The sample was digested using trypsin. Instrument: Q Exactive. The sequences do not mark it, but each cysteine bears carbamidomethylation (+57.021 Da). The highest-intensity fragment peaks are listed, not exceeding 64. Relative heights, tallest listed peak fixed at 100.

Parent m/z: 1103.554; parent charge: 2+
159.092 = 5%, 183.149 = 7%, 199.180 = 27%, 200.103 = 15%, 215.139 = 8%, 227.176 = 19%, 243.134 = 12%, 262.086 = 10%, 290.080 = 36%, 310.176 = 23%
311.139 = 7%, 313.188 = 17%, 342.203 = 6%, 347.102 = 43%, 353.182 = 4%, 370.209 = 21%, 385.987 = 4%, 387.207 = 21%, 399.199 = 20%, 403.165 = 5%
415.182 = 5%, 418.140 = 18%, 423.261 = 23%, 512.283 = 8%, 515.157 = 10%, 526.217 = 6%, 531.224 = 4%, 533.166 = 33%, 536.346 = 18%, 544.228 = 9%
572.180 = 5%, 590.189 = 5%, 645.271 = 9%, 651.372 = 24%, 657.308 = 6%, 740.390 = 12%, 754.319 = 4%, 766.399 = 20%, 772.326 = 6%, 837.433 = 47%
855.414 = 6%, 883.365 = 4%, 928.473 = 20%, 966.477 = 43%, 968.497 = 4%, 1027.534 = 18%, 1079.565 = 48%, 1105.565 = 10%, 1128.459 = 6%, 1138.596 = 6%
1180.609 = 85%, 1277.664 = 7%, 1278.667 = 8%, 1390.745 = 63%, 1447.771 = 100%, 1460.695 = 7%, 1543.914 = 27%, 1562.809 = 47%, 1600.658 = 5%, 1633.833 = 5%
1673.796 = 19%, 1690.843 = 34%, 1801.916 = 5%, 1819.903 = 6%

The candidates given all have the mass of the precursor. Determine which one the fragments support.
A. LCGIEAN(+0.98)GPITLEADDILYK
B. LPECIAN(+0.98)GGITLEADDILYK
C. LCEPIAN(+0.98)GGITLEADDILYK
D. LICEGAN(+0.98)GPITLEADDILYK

D fits best.

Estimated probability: 99%
Annotated peaks:
199.180  a2
215.139  internal IT
227.176  b2
243.134  internal LE
262.086  internal CE-CO
290.080  internal CE
310.176  y2
342.203  internal DIL
347.102  internal CEG
387.207  b3
403.165  internal ICE
415.182  internal ADDI
418.140  internal CEGA
423.261  y3
536.346  y4
651.372  y5
766.399  y6
837.433  y7
966.477  y8
1079.565  y9
1180.609  y10
1390.745  y12
1447.771  y13
1562.809  y14
1633.833  y15
1690.843  y16
1819.903  y17